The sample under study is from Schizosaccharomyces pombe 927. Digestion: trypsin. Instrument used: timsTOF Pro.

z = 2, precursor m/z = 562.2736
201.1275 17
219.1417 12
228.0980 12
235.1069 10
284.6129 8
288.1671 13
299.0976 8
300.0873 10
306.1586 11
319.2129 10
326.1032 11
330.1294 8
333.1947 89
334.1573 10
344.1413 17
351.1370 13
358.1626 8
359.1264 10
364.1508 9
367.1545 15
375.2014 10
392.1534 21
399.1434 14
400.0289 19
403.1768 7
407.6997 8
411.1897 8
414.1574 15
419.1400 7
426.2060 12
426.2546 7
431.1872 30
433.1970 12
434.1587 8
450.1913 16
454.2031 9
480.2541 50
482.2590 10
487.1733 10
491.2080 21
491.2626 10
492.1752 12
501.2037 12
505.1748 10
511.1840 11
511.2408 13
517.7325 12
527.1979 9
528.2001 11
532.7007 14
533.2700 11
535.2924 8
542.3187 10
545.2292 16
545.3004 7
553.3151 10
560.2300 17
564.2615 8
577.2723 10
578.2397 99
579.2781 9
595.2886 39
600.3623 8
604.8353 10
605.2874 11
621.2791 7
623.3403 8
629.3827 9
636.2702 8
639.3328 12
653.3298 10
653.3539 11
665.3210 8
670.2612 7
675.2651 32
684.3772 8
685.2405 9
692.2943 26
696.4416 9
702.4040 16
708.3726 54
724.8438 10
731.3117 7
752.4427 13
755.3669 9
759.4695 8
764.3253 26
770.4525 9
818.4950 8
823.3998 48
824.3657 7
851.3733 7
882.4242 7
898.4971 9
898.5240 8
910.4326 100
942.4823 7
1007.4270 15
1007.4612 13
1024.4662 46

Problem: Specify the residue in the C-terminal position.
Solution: It is lysine (K).

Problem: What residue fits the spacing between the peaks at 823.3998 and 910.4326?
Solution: A difference of 87.0328 is observed; it matches serine (S), residue mass 87.0320.

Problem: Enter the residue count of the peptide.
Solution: Length: 9 residues.

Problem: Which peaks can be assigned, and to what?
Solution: {"y2": 333.1947, "y4-H2O": 577.2723, "y4": 595.2886, "y5": 708.3726, "y6": 823.3998, "y7": 910.4326, "y8": 1024.4662}

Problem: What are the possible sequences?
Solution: VNSDLDFWK [99%]

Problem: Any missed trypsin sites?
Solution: None.

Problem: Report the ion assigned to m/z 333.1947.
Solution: That peak, m/z 333.1947, is y2: the last 2 residues (WK), charge 1+.

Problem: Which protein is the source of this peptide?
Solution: Phosphatidylglycerol phospholipase C (SPAC4D7.02c, O14169), residues 156 to 164.